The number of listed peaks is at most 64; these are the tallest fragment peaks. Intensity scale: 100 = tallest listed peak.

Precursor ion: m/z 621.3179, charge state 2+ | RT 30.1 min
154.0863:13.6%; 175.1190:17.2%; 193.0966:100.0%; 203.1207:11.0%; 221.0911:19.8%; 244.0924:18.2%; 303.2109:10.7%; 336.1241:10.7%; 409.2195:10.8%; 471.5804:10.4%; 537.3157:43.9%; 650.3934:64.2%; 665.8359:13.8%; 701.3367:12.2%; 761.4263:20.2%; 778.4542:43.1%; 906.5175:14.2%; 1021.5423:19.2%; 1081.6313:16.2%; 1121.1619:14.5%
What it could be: {"GYDQQLAYRK": "very high"}
Mods: none
Molecular formula: C55H84N16O17
Calculated monoisotopic mass: 1240.6200 Da
Bond coverage: 6 of 9
Protein: Complement C3 isoform X1 (LOC106564830, A0A1S3L7F1)
Protein positions: 1042-1051
Taxon: Salmo salar
Peak assignments:
154.0863:13.6% n/a; 175.1190:17.2% n/a; 193.0966:100.0% a2; 203.1207:11.0% n/a; 221.0911:19.8% b2; 244.0924:18.2% DQ internal; 303.2109:10.7% y2; 336.1241:10.7% b3; 409.2195:10.8% n/a; 471.5804:10.4% n/a; 537.3157:43.9% y4; 650.3934:64.2% y5; 665.8359:13.8% n/a; 701.3367:12.2% n/a; 761.4263:20.2% y6-NH3; 778.4542:43.1% y6; 906.5175:14.2% y7; 1021.5423:19.2% y8; 1081.6313:16.2% n/a; 1121.1619:14.5% n/a

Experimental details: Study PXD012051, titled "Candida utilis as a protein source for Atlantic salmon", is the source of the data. The sample was sourced from Salmo salar. Sample details: material: blood plasma. The digestion used trypsin. Acquired on Q Exactive.